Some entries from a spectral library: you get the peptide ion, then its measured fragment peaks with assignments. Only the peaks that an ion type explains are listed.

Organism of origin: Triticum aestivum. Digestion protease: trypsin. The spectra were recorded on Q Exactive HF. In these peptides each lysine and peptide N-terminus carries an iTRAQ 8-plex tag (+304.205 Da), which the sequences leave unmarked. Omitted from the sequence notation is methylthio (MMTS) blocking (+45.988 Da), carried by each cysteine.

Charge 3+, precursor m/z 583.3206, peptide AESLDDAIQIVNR
175.118 = 40 "y1"
242.149 = 18 "int IQ"
272.135 = 19 "y2-NH3"
289.161 = 27 "y2"
376.246 = 36 "b1"
388.229 = 41 "y3"
501.314 = 70 "y4"
505.289 = 53 "b2"
574.311 = 39 "b3-H2O"
592.321 = 49 "b3"
612.343 = 27 "y5-NH3"
629.372 = 100 "y5"
742.454 = 30 "y6"
813.492 = 14 "y7"
820.429 = 15 "b5"
935.457 = 83 "b6"
1006.493 = 58 "b7"
1043.541 = 19 "y9"
Chance of being right: 0.99

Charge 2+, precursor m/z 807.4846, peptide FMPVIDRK
305.210 = 10 "cleaved tag"
424.282 = 23 "a1"
451.315 = 18 "y1"
452.278 = 84 "b1"
555.323 = 10 "a2"
583.315 = 33 "b2"
607.413 = 37 "y2"
798.969 = 11 "precursor-NH3++"
1007.544 = 13 "b6"
1014.624 = 15 "y6-NH3"
1031.644 = 100 "y6"
1162.685 = 47 "y7"
Chance of being right: 0.95

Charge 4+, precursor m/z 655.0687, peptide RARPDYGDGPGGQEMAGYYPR
101.071 = 20 "immonium Q"
102.055 = 26 "immonium E"
104.053 = 39 "immonium M"
136.075 = 53 "immonium Y"
175.119 = 41 "y1"
255.144 = 42 "y2-NH3"
272.170 = 32 "y2"
435.235 = 27 "y3"
450.767 = 33 "b5++"
482.917 = 20 "b11+++"
544.608 = 17 "b13+++"
598.296 = 22 "y4"
618.323 = 75 "b8++"
646.833 = 60 "b9++"
723.870 = 43 "b11++"
726.355 = 100 "y6"
752.380 = 53 "b12++"
816.403 = 55 "b13++"
880.931 = 52 "b14++"
986.432 = 20 "y8"
Chance of being right: 0.99